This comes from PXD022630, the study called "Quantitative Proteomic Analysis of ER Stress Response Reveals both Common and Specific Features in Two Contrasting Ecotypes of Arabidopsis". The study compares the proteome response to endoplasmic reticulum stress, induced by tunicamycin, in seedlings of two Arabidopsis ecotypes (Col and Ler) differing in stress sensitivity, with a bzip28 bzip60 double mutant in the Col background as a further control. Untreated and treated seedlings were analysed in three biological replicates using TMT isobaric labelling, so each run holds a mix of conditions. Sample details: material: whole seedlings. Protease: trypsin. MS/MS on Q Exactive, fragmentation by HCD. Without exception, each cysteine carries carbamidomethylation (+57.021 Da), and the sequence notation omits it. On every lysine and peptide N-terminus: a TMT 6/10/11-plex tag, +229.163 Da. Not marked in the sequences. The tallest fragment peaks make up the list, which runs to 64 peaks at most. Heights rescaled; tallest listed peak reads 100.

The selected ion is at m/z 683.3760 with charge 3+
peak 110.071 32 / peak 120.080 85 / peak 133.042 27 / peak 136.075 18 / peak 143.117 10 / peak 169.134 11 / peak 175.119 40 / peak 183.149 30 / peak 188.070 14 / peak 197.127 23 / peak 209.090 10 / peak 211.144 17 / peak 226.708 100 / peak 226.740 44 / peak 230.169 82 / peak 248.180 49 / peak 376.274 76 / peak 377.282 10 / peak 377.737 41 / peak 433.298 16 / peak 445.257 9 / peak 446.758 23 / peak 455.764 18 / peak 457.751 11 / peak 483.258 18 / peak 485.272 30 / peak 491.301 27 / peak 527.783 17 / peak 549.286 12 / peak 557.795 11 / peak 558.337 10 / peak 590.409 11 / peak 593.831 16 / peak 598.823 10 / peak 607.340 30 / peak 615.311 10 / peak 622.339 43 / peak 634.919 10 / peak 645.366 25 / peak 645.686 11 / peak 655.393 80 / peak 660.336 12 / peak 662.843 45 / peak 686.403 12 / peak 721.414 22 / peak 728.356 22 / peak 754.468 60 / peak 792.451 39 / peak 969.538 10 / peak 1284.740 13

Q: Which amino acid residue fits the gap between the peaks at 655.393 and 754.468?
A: The gap amounts to 99.075; the matching residue is valine (V) at residue mass 99.068.

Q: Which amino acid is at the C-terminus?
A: Lysine, K.

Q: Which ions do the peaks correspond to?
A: {"y1 +K": 376.274, "y2 +D": 491.301, "y3 +M": 622.339, "y4 +V": 721.414, "y5 +A": 792.451, "b3 +AGS": 445.257, "b5 +PL": 655.393, "b6 +V": 754.468, "imm(C(cam))": 133.042, "whole tag": 230.169, "y1 iso1": 377.282}

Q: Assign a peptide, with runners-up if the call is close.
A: AGSPLVCSAAIAVMDK - 0.99

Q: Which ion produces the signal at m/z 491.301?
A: m/z 491.301 represents y2, namely the last 2 residues (DK), charge 1+.

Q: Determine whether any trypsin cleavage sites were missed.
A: Missed cleavages: none.

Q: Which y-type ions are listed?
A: y1, y2, y3, y4 and y5.

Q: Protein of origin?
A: Acetylornithine aminotransferase, chloroplastic/mitochondrial (WIN1, Q9M8M7), residues 342 to 357; the same sequence is also encoded elsewhere (other genes: 3).